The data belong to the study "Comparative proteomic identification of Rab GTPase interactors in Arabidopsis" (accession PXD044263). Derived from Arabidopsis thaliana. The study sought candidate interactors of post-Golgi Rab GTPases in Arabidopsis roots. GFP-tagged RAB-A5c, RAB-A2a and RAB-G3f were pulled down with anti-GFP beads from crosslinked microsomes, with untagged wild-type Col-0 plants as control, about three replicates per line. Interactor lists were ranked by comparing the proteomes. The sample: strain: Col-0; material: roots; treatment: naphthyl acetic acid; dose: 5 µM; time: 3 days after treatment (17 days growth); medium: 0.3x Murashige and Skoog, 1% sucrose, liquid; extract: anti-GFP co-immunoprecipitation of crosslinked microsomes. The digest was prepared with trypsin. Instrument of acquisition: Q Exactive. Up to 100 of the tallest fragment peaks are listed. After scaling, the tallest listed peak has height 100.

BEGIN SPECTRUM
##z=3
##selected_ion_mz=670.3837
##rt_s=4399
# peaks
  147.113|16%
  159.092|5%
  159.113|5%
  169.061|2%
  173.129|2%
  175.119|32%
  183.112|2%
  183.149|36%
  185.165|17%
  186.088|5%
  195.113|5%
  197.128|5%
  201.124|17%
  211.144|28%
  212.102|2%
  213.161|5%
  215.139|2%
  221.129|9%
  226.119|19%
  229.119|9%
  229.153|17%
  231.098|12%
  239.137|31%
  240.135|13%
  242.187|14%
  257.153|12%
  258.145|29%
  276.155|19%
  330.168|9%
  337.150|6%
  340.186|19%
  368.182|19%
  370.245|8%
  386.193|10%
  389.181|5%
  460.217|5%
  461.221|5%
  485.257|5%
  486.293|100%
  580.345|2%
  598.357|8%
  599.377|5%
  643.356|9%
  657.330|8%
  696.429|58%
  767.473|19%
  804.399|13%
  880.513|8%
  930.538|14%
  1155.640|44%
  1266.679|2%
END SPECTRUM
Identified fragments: 486.29 is y4+ | 696.43 is y6+ | 1155.64 is y10+ | 183.15 is internal-PL-CO | 239.14 is b2-H2O+ | 258.15 is y2-H2O+ | 211.14 is internal-PL | 368.18 is b3-H2O+ | 340.19 is internal-PIE | 767.47 is y7+ | 276.16 is y2+ | 226.12 is internal-QP | 185.17 is internal-VL-CO | 201.12 is internal-EV-CO | 229.15 is a2+ | 147.11 is y1+ | 242.19 is internal-LK | 930.54 is y8+ | 231.10 is internal-TE | 257.15 is b2+ | 386.19 is b3+ | 330.17 is internal-TEV | 229.12 is internal-EV | 370.25 is internal-LKQ | 389.18 is internal-PQY | 460.22 is internal-PQYA | 485.26 is b4+ | 213.16 is internal-VL | 599.38 is y5+ | 1266.68 is y11-NH3+
Proposed sequence: [+42.0106]-LTEVLKQPQYAPLPIEK
Posterior probability: 85%
Runners-up: another sequence or form - 15%
Precursor mass error: +2.4 ppm; Bonds covered: 11 of 16; Protein's organism: Arabidopsis thaliana; Neutral mass: 2008.129 Da; Order taken from the database: L1-T2, L5-Q7, P8-Q9, P14-I15